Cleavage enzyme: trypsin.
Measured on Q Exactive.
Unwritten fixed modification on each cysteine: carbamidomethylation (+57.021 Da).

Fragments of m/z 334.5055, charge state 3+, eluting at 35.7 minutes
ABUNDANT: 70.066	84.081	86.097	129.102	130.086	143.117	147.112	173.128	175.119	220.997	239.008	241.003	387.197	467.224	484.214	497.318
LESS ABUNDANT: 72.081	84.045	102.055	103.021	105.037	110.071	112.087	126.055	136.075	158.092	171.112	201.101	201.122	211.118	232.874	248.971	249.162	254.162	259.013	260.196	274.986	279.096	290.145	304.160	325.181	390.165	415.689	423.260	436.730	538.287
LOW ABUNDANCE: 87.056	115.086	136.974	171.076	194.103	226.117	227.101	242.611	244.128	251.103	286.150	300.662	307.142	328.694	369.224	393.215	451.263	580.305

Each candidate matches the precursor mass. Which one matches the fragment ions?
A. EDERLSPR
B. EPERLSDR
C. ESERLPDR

(C)
Tally of matched b and y ions: 2 for A, 4 for B and 7 for C.

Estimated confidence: 99%
What each peak is:
immonium L/I: 86.10
y1: 175.12
immonium P: 70.07
b4-H2O: 484.21
y3: 387.20
immonium E-H2O: 84.05
a1: 102.06
immonium R-NH3: 112.09
y2: 290.15
y1-NH3: 158.09
y7++: 436.73
y3++: 194.10
y5++: 328.69
b4-H2O++: 242.61
y6++: 393.22